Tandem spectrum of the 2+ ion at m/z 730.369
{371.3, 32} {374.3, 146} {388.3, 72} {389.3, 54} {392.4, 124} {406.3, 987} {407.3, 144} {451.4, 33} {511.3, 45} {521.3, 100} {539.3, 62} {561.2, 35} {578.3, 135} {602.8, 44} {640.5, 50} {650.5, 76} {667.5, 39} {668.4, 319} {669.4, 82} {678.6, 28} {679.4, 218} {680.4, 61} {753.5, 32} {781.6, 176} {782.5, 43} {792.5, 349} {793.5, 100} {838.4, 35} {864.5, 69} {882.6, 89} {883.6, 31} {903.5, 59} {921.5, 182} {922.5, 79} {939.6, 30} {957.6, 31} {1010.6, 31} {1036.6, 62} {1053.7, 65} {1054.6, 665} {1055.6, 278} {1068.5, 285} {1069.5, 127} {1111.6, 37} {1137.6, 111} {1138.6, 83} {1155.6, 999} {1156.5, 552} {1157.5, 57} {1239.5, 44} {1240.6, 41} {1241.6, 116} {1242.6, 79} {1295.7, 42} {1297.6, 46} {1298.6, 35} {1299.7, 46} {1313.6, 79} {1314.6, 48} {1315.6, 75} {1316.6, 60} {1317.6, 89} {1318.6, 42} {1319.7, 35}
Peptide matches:
- [+304.2054]-SFELTGDGSSR | 99%
PTMs: an iTRAQ 8-plex tag on the N-terminus
Molecular formula: C54[13C]7H98N17[15N]O23
Theoretical neutral mass: 1458.7257 Da
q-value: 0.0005
From protein: Coiled-coil domain containing 92 (Ccdc92, A0ABK0LGU1)
Order not shown by the fragments: S9-R11
Labelled peaks:
406.3 y4
521.3 y5
578.3 y6
679.4 y7
792.5 y8
921.5 y9
1068.5 y10
392.4 b1
539.3 b2
668.4 b3
781.6 b4
882.6 b5
939.6 b6
1054.6 b7
1111.6 b8
388.3 y4-H2O
561.2 y6-NH3
903.5 y9-H2O
650.5 b3-H2O
864.5 b5-H2O
1036.6 b7-H2O
511.3 a2
640.5 a3
753.5 a4
407.3 y4 M+1
669.4 b3 M+1
680.4 y7 M+1
782.5 b4 M+1
793.5 y8 M+1
883.6 b5 M+1
922.5 y9 M+1
1055.6 b7 M+1
1069.5 y10 M+1

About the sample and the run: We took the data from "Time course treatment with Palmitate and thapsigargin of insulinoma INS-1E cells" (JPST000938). The sample was obtained from Rattus rattus. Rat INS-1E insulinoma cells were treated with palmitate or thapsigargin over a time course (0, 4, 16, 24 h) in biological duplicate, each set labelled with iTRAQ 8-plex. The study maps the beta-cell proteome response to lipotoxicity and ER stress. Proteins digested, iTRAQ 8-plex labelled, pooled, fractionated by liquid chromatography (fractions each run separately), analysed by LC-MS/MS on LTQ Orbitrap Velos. Conditions of this sample: material: INS-1E insulinoma cells; strain: INS-1E. The enzyme used for digestion was trypsin. Mass spectrometer: LTQ Orbitrap Velos. Fragmentation method: CID. Fragment masses are of low resolution, good to about 0.5 m/z.